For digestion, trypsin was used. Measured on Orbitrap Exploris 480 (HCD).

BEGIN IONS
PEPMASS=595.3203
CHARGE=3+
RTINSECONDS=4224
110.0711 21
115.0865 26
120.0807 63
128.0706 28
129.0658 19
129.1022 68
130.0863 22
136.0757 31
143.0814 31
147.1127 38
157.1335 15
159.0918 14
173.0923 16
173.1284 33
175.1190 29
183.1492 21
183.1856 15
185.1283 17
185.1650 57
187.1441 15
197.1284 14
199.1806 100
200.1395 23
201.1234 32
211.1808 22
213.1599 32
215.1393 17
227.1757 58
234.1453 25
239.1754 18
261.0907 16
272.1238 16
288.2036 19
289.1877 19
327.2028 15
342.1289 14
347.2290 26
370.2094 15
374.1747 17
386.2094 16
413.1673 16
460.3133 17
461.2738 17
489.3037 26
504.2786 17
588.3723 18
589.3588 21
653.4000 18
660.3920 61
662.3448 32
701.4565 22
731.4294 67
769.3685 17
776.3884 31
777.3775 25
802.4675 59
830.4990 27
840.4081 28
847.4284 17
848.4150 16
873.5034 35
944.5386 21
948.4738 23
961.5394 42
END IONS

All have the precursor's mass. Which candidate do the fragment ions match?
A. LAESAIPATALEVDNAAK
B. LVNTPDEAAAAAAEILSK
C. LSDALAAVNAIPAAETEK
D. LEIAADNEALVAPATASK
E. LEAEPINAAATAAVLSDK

Best fit: B
b and y ions matched to peaks: 3 for A, 14 for B, 2 for C, 2 for D and 1 for E.

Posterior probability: 0.99
Annotated peaks: 129.10 [y1-H2O]; 130.09 [y1-NH3]; 147.11 [y1]; 185.17 [a2]; 213.16 [b2]; 234.15 [y2]; 272.12 [internal-EAA]; 327.20 [b3]; 342.13 [internal-PDE]; 347.23 [y3]; 413.17 [internal-PDEA]; 460.31 [y4]; 589.36 [y5]; 660.39 [y6]; 731.43 [y7]; 769.37 [b7]; 802.47 [y8]; 840.41 [b8]; 873.50 [y9]; 944.54 [y10]
Probable co-eluting peptide: AGAGLVLAALTANGTSEIR (3+, m/z 595.67): 129.07 [b2]; 175.12 [y1]; 288.20 [y2]; 370.21 [b5]; 504.28 [y4]; 653.40 [b8]; 662.34 [y6]; 776.39 [y7]; 847.43 [y8]; 948.47 [y9]